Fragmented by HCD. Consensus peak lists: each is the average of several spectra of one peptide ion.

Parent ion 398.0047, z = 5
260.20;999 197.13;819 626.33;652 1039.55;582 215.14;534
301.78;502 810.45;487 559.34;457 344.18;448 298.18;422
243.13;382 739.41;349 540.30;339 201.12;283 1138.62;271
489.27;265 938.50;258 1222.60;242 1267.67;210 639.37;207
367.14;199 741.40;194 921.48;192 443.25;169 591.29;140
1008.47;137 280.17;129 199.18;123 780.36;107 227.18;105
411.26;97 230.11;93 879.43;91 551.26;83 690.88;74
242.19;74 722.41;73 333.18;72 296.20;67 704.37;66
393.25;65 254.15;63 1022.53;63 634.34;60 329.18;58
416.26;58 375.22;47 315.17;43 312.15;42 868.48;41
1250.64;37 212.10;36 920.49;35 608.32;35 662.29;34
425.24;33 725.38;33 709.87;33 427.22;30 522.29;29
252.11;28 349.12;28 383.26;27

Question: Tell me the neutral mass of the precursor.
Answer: 1984.987 Da, where the mass equals 5 times (m/z − 1.00728).

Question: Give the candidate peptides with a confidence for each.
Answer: {"LDPVT(ph)LEVTQAIHNDLK": "99%"}

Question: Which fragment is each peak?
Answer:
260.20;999[y2] 197.13;819[PV internal] 626.33;652[y5] 1039.55;582[y9] 215.14;534[LE-CO internal]
301.78;502[unknown] 810.45;487[y7] 559.34;457[unknown] 344.18;448[unknown] 298.18;422[a3]
243.13;382[LE internal] 739.41;349[y6] 540.30;339[unknown] 201.12;283[a2] 1138.62;271[y10]
489.27;265[y4] 938.50;258[y8] 1222.60;242[unknown] 1267.67;210[y11] 639.37;207[unknown]
367.14;199[HND internal] 741.40;194[unknown] 921.48;192[y8-NH3] 443.25;169[LEVT internal] 591.29;140[unknown]
1008.47;137[unknown] 280.17;129[unknown] 199.18;123[unknown] 780.36;107[unknown] 227.18;105[unknown]
411.26;97[unknown] 230.11;93[TQ internal] 879.43;91[unknown] 551.26;83[unknown] 690.88;74[y12 2+]
242.19;74[y2-H2O] 722.41;73[unknown] 333.18;72[unknown] 296.20;67[unknown] 704.37;66[unknown]
393.25;65[unknown] 254.15;63[unknown] 1022.53;63[y9-NH3] 634.34;60[y11 2+] 329.18;58[VTQ internal]
416.26;58[unknown] 375.22;47[y3] 315.17;43[unknown] 312.15;42[DPV internal] 868.48;41[unknown]
1250.64;37[y11-NH3] 212.10;36[TQ-H2O internal] 920.49;35[y8-H2O] 608.32;35[y5-H2O] 662.29;34[unknown]
425.24;33[b4] 725.38;33[unknown] 709.87;33[unknown] 427.22;30[unknown] 522.29;29[unknown]
252.11;28[HN internal] 349.12;28[unknown] 383.26;27[unknown]

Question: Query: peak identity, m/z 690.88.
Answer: m/z 690.88 corresponds to y12 2+, i.e. the last 12 residues (LEVTQAIHNDLK), charge 2+.

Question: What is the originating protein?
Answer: Uncharacterized protein YncE (yncE, P76116), residues 74 to 90.

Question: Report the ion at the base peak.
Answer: m/z: 260.20 | Ion: y2 | Description: the last 2 residues (LK), charge 1+

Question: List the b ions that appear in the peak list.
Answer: b4.